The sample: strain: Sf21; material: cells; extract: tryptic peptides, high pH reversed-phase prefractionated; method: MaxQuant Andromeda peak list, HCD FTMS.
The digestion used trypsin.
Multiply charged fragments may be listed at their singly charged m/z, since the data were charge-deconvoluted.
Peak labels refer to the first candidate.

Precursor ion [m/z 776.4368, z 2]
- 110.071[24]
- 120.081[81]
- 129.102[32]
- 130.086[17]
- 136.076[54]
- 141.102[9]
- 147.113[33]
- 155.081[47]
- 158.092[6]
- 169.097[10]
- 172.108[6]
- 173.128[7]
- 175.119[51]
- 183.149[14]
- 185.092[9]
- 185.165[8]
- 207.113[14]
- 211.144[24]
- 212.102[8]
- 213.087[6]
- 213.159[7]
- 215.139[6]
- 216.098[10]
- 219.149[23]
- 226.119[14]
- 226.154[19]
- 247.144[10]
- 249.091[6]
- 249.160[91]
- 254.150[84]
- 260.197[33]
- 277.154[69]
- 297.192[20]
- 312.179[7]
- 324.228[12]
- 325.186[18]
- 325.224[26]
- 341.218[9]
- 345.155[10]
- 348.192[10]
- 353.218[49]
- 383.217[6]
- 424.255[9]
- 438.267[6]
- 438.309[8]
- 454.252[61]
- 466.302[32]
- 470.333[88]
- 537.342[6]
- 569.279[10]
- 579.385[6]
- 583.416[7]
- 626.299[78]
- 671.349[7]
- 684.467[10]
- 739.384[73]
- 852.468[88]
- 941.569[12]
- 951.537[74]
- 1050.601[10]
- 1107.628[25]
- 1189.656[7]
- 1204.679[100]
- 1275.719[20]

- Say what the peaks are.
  {"y1 +R": 175.119, "y2 +H": 312.179, "y3 +A": 383.217, "y4 +A": 454.252, "y5 +D": 569.279, "y6 +G": 626.299, "y7 +I": 739.384, "y8 +L": 852.468, "y9 +V": 951.537, "y10 +V": 1050.601, "y11 +G": 1107.628, "y12 +P": 1204.679, "y13 +A": 1275.719, "b2 +YI": 277.154, "b3 +A": 348.192, "y1-NH3": 158.092, "a2": 249.160, "AP-CO internal": 141.102, "PG internal": 155.081, "AP internal": 169.097, "VL-CO internal": 185.165, "VL internal": 213.159, "APG internal": 226.119, "PGV internal": 254.150, "APGV internal": 325.186, "PGVV internal": 353.218, "PGVVL internal": 466.302, "PGVVLI internal": 579.385, "imm(H)": 110.071, "imm(Y)": 136.076}

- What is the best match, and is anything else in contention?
  - YIAPGVVLIGDAAHR | almost certain, 99%

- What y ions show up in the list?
  y1, y2, y3, y4, y5, y6, y7, y8, y9, y10, y11, y12 and y13.

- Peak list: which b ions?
  b2 and b3.

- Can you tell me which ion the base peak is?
  You are looking at y12 at m/z 1204.679, which corresponds to the last 12 residues (PGVVLIGDAAHR), charge 1+.

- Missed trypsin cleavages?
  No site was missed.